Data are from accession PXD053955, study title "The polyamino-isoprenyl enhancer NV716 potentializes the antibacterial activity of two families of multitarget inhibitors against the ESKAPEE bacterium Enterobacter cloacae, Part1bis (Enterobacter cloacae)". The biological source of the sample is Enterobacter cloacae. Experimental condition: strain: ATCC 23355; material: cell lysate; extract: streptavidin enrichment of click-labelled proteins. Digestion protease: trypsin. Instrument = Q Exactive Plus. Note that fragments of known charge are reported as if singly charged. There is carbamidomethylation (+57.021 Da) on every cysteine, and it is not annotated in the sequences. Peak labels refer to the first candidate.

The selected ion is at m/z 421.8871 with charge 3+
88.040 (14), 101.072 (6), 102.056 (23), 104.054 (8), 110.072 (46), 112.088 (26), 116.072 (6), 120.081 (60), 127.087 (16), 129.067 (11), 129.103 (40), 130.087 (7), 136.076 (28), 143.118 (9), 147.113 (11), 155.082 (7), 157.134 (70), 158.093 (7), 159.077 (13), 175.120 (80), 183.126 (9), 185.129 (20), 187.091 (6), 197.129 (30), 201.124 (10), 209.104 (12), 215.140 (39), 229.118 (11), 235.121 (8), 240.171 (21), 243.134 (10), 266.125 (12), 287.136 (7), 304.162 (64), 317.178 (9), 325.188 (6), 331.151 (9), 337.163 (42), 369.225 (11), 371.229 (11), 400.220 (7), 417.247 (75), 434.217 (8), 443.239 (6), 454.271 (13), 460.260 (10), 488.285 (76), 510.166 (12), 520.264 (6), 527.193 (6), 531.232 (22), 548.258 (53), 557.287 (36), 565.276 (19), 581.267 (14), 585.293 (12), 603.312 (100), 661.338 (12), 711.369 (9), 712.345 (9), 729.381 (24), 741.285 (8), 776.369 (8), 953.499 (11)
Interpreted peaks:
- 175.120: y1 +R
- 304.162: y2 +E
- 417.247: y3 +I
- 488.285: y4 +A
- 603.312: y5 +D
- 548.258: b6
- 661.338: b7 +L
- 776.369: b8 +D
- 158.093: y1-NH3
- 287.136: y2-NH3
- 400.220: y3-NH3
- 331.151: b3-H2O
- 531.232: b6-NH3
- 520.264: a6
- 101.072: internal AG-CO
- 129.067: internal AG
- 157.134: internal AL-CO
- 185.129: internal AL
- 201.124: internal LD-CO
- 209.104: internal HA
- 215.140: internal IE-CO
- 229.118: internal LD
- 235.121: internal PH
- 243.134: internal IE
- 266.125: internal HAG
- 337.163: internal HAGA
- 434.217: internal PHAGA
- 88.040: imm. D
- 102.056: imm. E
- 110.072: imm. H
- 112.088: imm. R-NH3
Leading candidate: NPHAGALDAIER
How sure: confident
PTMs: none; Calculated monoisotopic mass: 1262.6367 Da; Cleavages seen: 6 of 11; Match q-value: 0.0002; From protein: 5-oxoprolinase subunit PxpB (pxpB, A0A7H8UJ65); Observed mass: 1262.639 Da; Residues whose order the peaks leave open: N1-A6